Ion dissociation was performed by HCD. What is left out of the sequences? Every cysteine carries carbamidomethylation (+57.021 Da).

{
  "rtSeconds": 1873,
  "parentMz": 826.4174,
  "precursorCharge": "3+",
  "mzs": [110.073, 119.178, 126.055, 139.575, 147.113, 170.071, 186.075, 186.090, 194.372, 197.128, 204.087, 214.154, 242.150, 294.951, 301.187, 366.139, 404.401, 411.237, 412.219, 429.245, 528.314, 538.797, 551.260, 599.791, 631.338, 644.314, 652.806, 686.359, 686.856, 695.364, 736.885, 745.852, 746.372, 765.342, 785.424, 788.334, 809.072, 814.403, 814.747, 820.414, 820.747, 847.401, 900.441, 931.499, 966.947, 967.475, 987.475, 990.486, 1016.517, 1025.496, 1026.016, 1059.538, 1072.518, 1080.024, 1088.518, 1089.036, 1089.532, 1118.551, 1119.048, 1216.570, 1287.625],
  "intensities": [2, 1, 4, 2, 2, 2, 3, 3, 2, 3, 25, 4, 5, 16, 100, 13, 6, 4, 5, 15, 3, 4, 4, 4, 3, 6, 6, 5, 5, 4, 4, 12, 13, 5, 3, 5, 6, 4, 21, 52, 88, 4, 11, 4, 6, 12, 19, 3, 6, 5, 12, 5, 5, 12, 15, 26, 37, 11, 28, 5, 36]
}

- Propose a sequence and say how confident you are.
  QLTQVHLQQGQQTSDQEVQPGK
Match confidence: 99%

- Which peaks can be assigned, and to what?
  y3 (301.187), precursor-NH3^3 (820.747), precursor-H2O^3 (820.414), b19^2 isotope (1089.532), y20^2 isotope (1119.048), b19^2 (1089.036), y9 (987.475), y10 (1088.518), y4 (429.245), b19-H2O^2 (1080.024), y8 (900.441), y20^2 (1118.551), b17-NH3^2 (966.947), b2 (242.150), b12-NH3^2 (686.856), y11 (1216.570), b12-H2O^2 (686.359), y4-NH3 (412.219), b12^2 (695.364), y11-H2O^2 (599.791), b13-H2O^2 (736.885), y4-H2O (411.237), b8-NH3 (931.499), b9^2 (538.797), a2 (214.154), y7 (785.424), b11^2 (631.338), y5 (528.314), y1 (147.113), immonium H (110.073)

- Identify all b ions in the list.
  b2, b9, b11, b12 and b19.

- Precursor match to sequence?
  Theoretical m/z 826.4175; mass error -0.1 ppm.